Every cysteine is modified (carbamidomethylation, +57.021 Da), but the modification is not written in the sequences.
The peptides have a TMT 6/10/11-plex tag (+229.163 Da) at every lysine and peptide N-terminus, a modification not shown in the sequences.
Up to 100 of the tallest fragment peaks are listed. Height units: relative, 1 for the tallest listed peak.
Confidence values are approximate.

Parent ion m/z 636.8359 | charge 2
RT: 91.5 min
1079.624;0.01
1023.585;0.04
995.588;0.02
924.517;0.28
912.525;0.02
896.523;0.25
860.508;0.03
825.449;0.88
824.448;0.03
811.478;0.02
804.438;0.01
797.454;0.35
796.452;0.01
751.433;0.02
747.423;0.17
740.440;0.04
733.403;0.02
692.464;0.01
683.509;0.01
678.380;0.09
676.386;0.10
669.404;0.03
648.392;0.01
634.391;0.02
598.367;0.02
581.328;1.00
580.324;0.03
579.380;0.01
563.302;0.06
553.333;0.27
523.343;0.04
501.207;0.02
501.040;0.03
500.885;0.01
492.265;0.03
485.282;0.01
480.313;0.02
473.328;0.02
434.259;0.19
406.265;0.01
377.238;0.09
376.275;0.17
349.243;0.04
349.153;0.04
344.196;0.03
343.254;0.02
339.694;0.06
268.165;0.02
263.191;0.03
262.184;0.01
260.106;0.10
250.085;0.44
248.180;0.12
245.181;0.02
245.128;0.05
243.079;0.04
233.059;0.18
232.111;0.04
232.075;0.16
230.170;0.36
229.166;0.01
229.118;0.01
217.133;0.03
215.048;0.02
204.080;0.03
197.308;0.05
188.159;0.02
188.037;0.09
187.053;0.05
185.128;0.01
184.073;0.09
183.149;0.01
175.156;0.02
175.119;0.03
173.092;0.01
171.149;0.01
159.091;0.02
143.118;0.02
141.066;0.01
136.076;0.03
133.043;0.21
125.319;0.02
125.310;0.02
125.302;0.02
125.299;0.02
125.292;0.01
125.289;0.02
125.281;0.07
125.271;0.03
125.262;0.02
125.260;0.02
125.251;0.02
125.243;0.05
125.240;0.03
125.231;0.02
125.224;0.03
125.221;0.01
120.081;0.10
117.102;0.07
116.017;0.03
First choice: FGFPFVVCA
Assignment confidence: confident
Chemical formula: C60[13C]4H90N11[15N]O13S; Explained intensity: 66%; Backbone bonds with an ion: 7 of 8; Source protein: 2-oxo-4-hydroxy-4-carboxy-5-ureidoimidazoline decarboxylase (urad, A0A8C4ZLI1); Residues: 115-123; Neutral mass: 1271.657 Da; Order taken from the database: C8-A9
Ions assigned:
120.081	Imm-F
133.043	Imm-C(cam)
217.133	int. FP-CO
230.170	cleaved tag
232.075	y2-H2O
232.111	int. VC-CO
245.128	int. FP
250.085	y2
260.106	int. VC
344.196	int. PFV
349.153	y3
349.243	a1
377.238	b1
406.265	a2
434.259	b2
553.333	a3
581.328	b3
678.380	b4
797.454	a5
825.449	b5
896.523	a6
924.517	b6
995.588	a7
1023.585	b7

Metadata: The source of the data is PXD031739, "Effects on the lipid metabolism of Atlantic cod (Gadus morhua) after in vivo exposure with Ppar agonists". The sample originates from Gadus morhua. Juvenile male Atlantic cod were injected with the Ppar agonists WY-14,643 or GW501516 at low and high dose, or with solvent control. Liver proteomics with TMT 10-plex labelling was used to study effects on lipid metabolism. Conditions of this sample: material: liver. Digestion of the proteins employed trypsin. Note that the data were acquired on Q Exactive with HCD fragmentation.